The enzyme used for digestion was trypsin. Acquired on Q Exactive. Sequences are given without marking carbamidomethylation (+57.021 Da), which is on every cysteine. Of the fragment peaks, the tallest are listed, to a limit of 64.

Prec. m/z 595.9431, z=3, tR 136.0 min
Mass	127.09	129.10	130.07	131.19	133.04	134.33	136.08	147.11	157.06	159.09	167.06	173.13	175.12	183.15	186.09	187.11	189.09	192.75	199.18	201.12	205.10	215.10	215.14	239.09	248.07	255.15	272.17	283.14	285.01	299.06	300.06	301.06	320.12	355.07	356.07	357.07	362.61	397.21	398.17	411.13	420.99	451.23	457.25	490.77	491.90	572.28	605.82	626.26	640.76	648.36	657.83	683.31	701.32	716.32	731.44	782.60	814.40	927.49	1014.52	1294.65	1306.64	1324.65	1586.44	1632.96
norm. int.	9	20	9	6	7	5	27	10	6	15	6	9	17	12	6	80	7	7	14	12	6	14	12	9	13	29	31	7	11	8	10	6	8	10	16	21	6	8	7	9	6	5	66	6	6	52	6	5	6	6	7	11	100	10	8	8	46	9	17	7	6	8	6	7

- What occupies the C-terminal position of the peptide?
  Arginine (R)

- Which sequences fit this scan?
  DVSCYFSLLEDGQPR (prob. 0.99)

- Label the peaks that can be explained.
  133.04 = imm C(cam), 136.08 = imm Y, 173.13 = internal SL-CO, 175.12 = y1, 186.09 = internal GQ, 187.11 = a2, 201.12 = internal SL, 215.10 = b2, 248.07 = internal SC, 255.15 = y2-NH3, 272.17 = y2, 411.13 = internal SCY, 457.25 = y4, 572.28 = y5, 683.31 = y6-H2O, 701.32 = y6, 814.40 = y7, 927.49 = y8, 1014.52 = y9, 1306.64 = y11-H2O, 1324.65 = y11

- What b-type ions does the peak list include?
  b2.

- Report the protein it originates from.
  Diacylglycerol kinase (A0A8C4HH78), residues 125 to 139; number of other genes with the same peptide: 7.

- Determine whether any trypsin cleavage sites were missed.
  None.